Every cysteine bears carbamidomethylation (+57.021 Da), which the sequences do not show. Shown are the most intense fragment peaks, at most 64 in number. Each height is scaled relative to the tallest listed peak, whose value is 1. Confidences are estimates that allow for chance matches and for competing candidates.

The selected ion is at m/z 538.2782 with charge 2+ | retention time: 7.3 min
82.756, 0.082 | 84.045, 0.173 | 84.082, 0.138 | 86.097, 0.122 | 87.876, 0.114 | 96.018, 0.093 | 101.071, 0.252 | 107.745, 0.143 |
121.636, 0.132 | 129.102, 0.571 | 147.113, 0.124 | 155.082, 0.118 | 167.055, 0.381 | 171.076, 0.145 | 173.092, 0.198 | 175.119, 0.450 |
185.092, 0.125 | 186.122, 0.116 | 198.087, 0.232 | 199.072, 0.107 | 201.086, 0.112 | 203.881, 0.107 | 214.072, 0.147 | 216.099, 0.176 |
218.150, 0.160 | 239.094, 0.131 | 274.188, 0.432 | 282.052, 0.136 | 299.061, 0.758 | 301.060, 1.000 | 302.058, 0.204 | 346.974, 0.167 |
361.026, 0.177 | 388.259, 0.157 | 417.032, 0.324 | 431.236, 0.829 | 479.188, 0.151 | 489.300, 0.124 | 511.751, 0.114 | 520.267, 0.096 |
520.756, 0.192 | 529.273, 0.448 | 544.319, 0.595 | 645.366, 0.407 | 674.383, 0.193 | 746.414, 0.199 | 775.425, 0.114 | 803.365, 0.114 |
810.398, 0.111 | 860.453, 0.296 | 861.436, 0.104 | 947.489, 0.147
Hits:
1. QSNTTLGAQR (0.99)
Mods: none
Theoretical neutral mass: 1074.5418 Da
Error: +0.1 ppm
Explained intensity: 36%
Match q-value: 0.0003
Residues whose order the peaks leave open: G7-Q9
Peak annotations:
y1: 175.119
y4: 431.236
y5: 544.319
y6: 645.366
y7: 746.414
y8: 860.453
y9: 947.489
b2: 216.099
b2-H2O: 198.087
b2-NH3: 199.072
a1: 101.071
parent-H2O++: 529.273
imm(Q-NH3): 84.045
imm(L/I): 86.097

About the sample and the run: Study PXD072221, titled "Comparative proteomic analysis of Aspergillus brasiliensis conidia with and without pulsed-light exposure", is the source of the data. This one is from Aspergillus brasiliensis CBS 101740. Conditions of this sample: strain: CBS 101740; material: conidia; treatment: pulsed light; dose: 1.24 J/cm2. Protease for the digest: trypsin. Which instrument? Q Exactive HF.